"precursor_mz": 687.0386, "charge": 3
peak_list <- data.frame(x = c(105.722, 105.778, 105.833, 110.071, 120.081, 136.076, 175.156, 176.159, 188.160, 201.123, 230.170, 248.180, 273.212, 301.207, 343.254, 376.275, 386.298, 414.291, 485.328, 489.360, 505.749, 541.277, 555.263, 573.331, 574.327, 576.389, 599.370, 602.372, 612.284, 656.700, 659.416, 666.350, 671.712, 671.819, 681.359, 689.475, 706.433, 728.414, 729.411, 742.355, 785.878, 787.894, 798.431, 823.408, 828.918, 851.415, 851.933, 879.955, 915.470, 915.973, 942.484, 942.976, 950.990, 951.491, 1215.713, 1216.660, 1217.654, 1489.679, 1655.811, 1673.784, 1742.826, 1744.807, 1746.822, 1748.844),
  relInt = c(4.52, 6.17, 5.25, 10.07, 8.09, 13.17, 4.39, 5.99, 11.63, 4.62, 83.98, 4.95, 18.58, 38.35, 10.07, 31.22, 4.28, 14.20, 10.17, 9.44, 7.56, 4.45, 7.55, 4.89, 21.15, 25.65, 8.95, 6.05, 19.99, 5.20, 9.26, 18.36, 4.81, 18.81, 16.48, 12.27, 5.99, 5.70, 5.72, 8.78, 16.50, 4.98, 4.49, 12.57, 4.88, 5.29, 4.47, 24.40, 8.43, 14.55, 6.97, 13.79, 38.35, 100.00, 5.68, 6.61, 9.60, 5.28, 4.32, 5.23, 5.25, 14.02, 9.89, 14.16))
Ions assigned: nothing assigned
Possible sequences: not identified
Observed mass: 2058.094 Da

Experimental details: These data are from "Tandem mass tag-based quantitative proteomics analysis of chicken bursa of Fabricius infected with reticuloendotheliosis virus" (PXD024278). Material from Gallus gallus was analysed. Experimental condition: strain: specific-pathogen-free chicken; material: bursa of Fabricius; fraction: 8. The proteins underwent trypsin digestion. The instrument was Q Exactive Plus, and the fragmentation method was HCD.